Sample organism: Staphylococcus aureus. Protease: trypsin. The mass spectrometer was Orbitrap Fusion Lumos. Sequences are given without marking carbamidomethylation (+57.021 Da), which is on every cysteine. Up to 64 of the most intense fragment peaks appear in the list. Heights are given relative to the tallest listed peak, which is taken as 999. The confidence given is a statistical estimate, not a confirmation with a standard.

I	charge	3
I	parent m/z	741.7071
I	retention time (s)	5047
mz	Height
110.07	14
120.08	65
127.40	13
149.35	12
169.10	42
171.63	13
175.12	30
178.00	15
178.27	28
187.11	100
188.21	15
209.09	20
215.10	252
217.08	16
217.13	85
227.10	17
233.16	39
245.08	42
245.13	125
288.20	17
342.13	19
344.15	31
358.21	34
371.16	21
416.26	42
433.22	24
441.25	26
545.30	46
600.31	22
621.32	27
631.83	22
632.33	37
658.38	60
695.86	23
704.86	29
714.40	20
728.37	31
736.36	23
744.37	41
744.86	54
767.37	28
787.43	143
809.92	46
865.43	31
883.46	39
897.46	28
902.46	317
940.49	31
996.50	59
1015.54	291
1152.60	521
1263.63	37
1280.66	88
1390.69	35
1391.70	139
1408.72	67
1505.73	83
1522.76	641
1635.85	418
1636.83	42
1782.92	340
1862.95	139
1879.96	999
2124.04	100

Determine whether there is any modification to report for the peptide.
Nope.

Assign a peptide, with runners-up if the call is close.
VDEPFINQQHLDELEQLR [99%]

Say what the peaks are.
1879.96 y15+; 1522.76 y12+; 1152.60 y9+; 1635.85 y13+; 1782.92 y14+; 902.46 y7+; 1015.54 y8+; 215.10 b2+; 787.43 y6+; 1862.95 y15-NH3+; 1391.70 y11-NH3+; 245.13 int(PF); 187.11 a2+; 2124.04 y17+; 1280.66 y10+; 217.13 int(PF-CO); 1505.73 y12-NH3+; 1408.72 y11+; 120.08 Imm-F; 658.38 y5+; 996.50 y16-NH3++; 809.92 y13-NH3++; 545.30 y4+; 416.26 y3+; 245.08 int(DE); 883.46 y14-NH3++; 632.33 y10-NH3++; 1263.63 y10-NH3+; 358.21 int(PFI); 940.49 y15++; 344.15 b3+; 728.37 int(PFINQQ); 175.12 y1+; 704.86 y11++; 695.86 y11-H2O++; 600.31 int(PFINQ); 631.83 y10-H2O++; 209.09 int(EP-H2O); 342.13 int(DEP); 227.10 int(EP); 288.20 y2+; 217.08 int(DE-CO); 110.07 Imm-H

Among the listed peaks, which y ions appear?
y1, y2, y3, y4, y5, y6, y7, y8, y9, y10, y11, y12, y13, y14, y15 and y17.

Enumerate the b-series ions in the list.
b2 and b3.

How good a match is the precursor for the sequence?
m/z calculated: 741.7062. Resulting error: +1.2 ppm.

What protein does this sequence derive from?
Acetolactate synthase AlsS (alsS, A0A641A735), residues 331 to 348; number of other genes with the same peptide: 4.